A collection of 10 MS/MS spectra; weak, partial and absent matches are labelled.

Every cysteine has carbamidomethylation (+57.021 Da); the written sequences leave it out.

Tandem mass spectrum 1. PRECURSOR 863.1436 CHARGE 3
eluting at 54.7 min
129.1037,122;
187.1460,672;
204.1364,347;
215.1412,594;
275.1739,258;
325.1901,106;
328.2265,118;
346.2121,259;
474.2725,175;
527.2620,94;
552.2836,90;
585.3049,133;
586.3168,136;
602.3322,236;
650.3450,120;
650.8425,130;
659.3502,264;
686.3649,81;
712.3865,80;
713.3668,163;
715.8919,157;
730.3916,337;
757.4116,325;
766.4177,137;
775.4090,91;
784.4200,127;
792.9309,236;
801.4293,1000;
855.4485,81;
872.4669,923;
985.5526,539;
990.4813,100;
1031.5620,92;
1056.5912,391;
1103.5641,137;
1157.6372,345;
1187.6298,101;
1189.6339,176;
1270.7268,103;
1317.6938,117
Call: [Carbamyl]-YRVSLIKQSAQLTALAAQQQAAGK (0.60) / YRVSLIK[Carbamyl]QSAQLTALAAQQQAAGK (0.25)
Source protein: Synapse-associated protein 1 (SYAP1, Q96A49)
Protein's organism: Homo sapiens
Peak labels (top candidate):
ion	m/z
y2	204.14
y3	275.17
y4	346.21
y5	474.27
y6	602.33
y7	730.39
y8	801.43
y9	872.47
y10	985.55
y11	1056.59
y12	1157.64
y13	1270.73
y1-18	129.10
y6-17	585.30
y7-17	713.37
y9-17	855.45
int. LT-28	187.15
int. LT	215.14

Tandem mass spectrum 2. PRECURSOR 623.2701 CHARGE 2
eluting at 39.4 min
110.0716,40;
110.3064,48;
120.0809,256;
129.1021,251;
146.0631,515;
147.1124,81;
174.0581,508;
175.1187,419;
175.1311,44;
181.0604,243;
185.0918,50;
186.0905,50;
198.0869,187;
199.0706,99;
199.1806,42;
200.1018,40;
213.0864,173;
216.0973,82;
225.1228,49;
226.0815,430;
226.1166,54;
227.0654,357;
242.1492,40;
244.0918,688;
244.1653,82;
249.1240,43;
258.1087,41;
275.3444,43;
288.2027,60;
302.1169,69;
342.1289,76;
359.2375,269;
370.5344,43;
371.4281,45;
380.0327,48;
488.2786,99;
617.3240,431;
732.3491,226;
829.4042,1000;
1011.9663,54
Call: [Acetyl]-MQDPDEEALR (0.99)
Chemical formula: C50H80N14O21S
Theoretical neutral mass: 1244.5343 Da
Source protein: LIM domain-binding protein 3 (LDB3, O75112)
Protein's organism: Homo sapiens
Peak labels:
ion	m/z
y1	175.12
y2	288.20
y3	359.24
y4	488.28
y5	617.32
y6	732.35
y7	829.40
b1	174.06
b2	302.12
a1	146.06
int. DP-28	185.09
int. DP	213.09
int. QD-28	216.10
int. QD	244.09
int. PDE	342.13

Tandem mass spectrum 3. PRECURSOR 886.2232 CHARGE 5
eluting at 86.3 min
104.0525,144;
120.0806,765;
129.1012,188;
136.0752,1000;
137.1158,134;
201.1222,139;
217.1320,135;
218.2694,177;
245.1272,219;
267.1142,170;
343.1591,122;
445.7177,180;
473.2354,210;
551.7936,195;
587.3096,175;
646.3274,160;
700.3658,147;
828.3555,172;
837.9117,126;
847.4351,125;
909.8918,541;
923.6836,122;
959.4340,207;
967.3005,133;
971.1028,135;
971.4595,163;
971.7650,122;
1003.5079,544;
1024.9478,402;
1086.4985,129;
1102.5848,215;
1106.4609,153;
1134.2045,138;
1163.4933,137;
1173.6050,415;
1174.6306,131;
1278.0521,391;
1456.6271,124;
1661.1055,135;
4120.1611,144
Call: AAFNSGKVDIVAINDPFIDLNYMVYMFQYDSTHGKFHGT selected as M+1 (0.80) / AAFNSGKVDIVAINDPFIDLN[Deamidated]YMVYMFQYDSTHGKFHGT (0.05) / another sequence or form (0.15)
Source protein: Glyceraldehyde-3-phosphate dehydrogenase (GAPDH, P04406)
Protein's organism: Homo sapiens
Peak labels (top candidate):
ion	m/z
y6	646.33
y9	971.46
y10	1086.50
y14^2	828.36
y15^2	909.89
y16^2	959.43
y17^2	1024.95
y18^2	1106.46
y19^2	1163.49
y24^3	971.10
b9^2	445.72
b10	1003.51
b11	1102.58
b11^2	551.79
b12	1173.61
b12^2	587.31
int. PF-28	217.13
int. PF	245.13
int. IND	343.16
int. DPFI	473.24
M immonium	104.05
F immonium	120.08
Y immonium	136.08

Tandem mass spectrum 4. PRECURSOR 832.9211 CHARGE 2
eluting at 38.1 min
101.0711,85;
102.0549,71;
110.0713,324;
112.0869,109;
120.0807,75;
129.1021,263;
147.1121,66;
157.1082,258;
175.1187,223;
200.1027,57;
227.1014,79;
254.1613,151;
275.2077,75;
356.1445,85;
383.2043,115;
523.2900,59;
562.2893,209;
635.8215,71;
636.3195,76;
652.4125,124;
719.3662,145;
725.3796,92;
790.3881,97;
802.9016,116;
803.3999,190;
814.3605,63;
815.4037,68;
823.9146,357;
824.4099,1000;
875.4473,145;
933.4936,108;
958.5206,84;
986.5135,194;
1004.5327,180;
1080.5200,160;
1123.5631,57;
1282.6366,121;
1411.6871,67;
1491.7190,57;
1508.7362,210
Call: RPEYMLPVHFYGR (0.99)
Chemical formula: C78H113N21O18S
Theoretical neutral mass: 1663.8293 Da
Source protein: Glycogen phosphorylase, brain form (PYGB, P11216)
Protein's organism: Homo sapiens
Peak labels:
ion	m/z
y1	175.12
y7	875.45
y10	1282.64
y11	1411.69
y12	1508.74
b2	254.16
b3	383.20
b6	790.39
b8	986.51
b9	1123.56
b9^2	562.29
b10^2	635.82
y1-18	157.11
y12-17	1491.72
a8	958.52
precursor-18^2	823.91
precursor-17^2	824.41
int. PE	227.10
E immonium	102.05
H immonium	110.07
R-17 immonium	112.09
F immonium	120.08
b10^2 iso1	636.32

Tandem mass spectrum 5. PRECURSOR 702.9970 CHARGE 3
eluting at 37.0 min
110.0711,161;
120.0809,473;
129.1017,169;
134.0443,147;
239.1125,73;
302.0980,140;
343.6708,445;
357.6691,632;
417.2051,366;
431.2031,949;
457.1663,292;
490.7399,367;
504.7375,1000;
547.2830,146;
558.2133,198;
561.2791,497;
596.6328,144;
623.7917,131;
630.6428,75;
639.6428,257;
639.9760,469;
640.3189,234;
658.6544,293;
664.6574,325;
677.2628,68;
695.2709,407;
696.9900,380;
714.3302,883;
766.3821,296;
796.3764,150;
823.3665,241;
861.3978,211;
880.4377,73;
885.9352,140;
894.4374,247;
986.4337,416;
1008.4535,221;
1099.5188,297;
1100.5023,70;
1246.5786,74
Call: DAARYHFFLYKHTHEGD (0.99)
Chemical formula: C97H131N27O27
Theoretical neutral mass: 2105.9708 Da
Source protein: Twinfilin-2 (TWF2, Q6IBS0)
Protein's organism: Homo sapiens
Peak labels:
ion	m/z
y1	134.04
y4	457.17
y5	558.21
y6	695.27
y7	823.37
y8	986.43
y9	1099.52
y10	1246.58
y10^2	623.79
y16^3	664.66
b6	714.33
b6^2	357.67
b7	861.40
b7^2	431.20
b8	1008.45
b8^2	504.74
b9^2	561.28
b14^2	894.44
y3-18	302.10
y6-18	677.26
b12-18^2	766.38
b14-17^2	885.94
precursor-18^3	696.99
int. HT	239.11
H immonium	110.07
F immonium	120.08

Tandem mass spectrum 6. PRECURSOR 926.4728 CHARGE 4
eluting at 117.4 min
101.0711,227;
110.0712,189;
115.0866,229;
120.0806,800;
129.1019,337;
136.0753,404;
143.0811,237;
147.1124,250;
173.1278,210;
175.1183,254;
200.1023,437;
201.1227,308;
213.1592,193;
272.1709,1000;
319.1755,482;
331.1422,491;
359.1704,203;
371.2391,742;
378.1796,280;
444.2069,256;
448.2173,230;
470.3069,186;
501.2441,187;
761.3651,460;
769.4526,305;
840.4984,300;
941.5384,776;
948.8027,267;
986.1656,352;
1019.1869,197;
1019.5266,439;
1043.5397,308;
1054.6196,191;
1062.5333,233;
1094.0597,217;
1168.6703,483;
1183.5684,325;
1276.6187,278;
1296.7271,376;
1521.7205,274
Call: AAGFTAQVIILNHPGQISAGYAPVLDCHTAHIACK selected as M+1 (0.85) / another sequence or form (0.15)
Chemical formula: C164H257N47O47S2
Theoretical neutral mass: 3700.8606 Da
Source protein: Elongation factor 1-alpha 1 (EEF1A1, P68104)
Protein's organism: Homo sapiens
Peak labels:
ion	m/z
y1	147.11
y3	378.18
y13	1521.72
y13^2	761.37
y22^2	1183.57
y27^3	986.17
y28^3	1019.19
b2	143.08
b3	200.10
b5	448.22
y1-18	129.10
b6-18	501.24
a2	115.09
Q immonium	101.07
H immonium	110.07
F immonium	120.08
Y immonium	136.08
y28^3 iso1	1019.53

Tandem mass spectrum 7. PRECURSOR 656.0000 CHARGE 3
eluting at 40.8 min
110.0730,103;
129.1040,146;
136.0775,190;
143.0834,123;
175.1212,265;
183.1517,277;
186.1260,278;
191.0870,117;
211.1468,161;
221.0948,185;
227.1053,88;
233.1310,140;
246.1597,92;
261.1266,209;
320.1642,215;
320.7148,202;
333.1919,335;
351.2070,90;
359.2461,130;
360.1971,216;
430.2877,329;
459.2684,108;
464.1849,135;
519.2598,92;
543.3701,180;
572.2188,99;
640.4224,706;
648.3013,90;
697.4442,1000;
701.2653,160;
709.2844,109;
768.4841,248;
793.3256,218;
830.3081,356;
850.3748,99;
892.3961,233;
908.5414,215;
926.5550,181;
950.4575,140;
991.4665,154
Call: SMSHEEEPLGTAGPLALAR (0.99)
Chemical formula: C83H136N24O29S
Theoretical neutral mass: 1964.9626 Da
Source protein: Mannose-1-phosphate guanylyltransferase catalytic subunit beta (GMPPB, Q9Y5P6)
Protein's organism: Homo sapiens
Peak labels:
ion	m/z
y1	175.12
y2	246.16
y3	359.25
y4	430.29
y5	543.37
y6	640.42
y6^2	320.71
y7	697.44
y8	768.48
y10	926.56
b5	572.22
b6	701.27
b7	830.31
b8^2	464.18
y10-18	908.54
a2	191.09
int. PL-28	183.15
int. PL	211.15
int. EP	227.11
H immonium	110.07

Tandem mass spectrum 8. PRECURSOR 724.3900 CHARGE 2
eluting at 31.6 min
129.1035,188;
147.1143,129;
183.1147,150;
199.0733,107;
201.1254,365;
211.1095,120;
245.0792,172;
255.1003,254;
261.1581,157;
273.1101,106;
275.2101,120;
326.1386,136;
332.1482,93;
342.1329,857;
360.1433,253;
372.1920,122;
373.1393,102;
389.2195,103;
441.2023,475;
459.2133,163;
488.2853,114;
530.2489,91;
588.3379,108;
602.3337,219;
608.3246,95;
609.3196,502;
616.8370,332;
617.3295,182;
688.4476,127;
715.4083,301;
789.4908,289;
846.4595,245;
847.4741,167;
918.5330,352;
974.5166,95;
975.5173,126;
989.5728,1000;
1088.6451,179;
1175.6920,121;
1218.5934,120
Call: [Acetyl]-TESVAETAQTIKK (0.99)
Chemical formula: C61H106N16O24
Theoretical neutral mass: 1446.7566 Da
Source protein: Synapse-associated protein 1 (SYAP1, Q96A49)
Protein's organism: Homo sapiens
Peak labels:
ion	m/z
y1	147.11
y2	275.21
y6	688.45
y7	789.49
y8	918.53
y9	989.57
y10	1088.65
y11^2	588.34
b2	273.11
b3	360.14
b4	459.21
b5	530.25
y1-18	129.10
b2-18	255.10
b3-18	342.13
b4-18	441.20
a3	332.15

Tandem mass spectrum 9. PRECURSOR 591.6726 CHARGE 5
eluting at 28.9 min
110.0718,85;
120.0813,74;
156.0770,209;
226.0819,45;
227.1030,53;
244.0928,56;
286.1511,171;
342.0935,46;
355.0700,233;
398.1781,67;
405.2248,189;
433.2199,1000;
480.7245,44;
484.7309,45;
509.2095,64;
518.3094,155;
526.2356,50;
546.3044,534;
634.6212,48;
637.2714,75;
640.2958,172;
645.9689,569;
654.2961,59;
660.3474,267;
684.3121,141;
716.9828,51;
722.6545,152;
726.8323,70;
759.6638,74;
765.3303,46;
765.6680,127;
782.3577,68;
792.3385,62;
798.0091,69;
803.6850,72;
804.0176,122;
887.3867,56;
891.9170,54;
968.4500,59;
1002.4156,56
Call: REFLNEDDPEEKGDKNQQQQQNQH (0.99)
Chemical formula: C120H184N40O48
Theoretical neutral mass: 2953.3187 Da
Source protein: Cyclin-dependent kinase 19 (CDK19, Q9BWU1)
Protein's organism: Homo sapiens
Peak labels:
ion	m/z
y1	156.08
y3	398.18
y4	526.24
y5	654.30
y6	782.36
y12^2	726.83
y16^2	968.45
y16^3	645.97
y17^3	684.31
y18^3	722.65
y19^3	765.67
y20^3	803.69
b2	286.15
b3	433.22
b4	546.30
b5	660.35
y4-17	509.21
y5-17	637.27
y6-17	765.33
b7-17	887.39
b8-17	1002.42
a3	405.22
a4	518.31
int. NE-18	226.08
int. PE	227.10
int. NE	244.09
H immonium	110.07
F immonium	120.08
y20^3 iso1	804.02

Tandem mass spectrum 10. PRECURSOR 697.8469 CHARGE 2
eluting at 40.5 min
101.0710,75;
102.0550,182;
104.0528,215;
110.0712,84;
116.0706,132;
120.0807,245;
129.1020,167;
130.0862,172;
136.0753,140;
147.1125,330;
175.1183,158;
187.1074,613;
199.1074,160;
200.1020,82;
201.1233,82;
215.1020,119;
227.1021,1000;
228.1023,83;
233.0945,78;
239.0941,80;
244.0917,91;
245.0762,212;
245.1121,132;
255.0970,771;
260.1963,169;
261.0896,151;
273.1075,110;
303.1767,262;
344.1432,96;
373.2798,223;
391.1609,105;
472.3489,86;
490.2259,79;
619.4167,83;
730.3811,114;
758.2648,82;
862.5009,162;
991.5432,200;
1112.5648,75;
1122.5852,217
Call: [Acetyl]-TEMENEFVLIK (0.99)
Chemical formula: C62H99N13O21S
Theoretical neutral mass: 1393.6799 Da
Source protein: Keratin, type II cytoskeletal 8 (KRT8, P05787)
Protein's organism: Homo sapiens
Peak labels:
ion	m/z
y1	147.11
y2	260.20
y3	373.28
y4	472.35
y5	619.42
y7	862.50
y8	991.54
y9	1122.59
b2	273.11
y1-18	129.10
y1-17	130.09
b2-18	255.10
b6-18	758.26
a1	116.07
a2	245.11
int. EM-28	233.09
int. EN	244.09
int. EM	261.09
int. NEF	391.16
int. NEFV	490.23
E immonium	102.06
M immonium	104.05
F immonium	120.08

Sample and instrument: The sample was prepared from Homo sapiens. How were the ions fragmented? By HCD.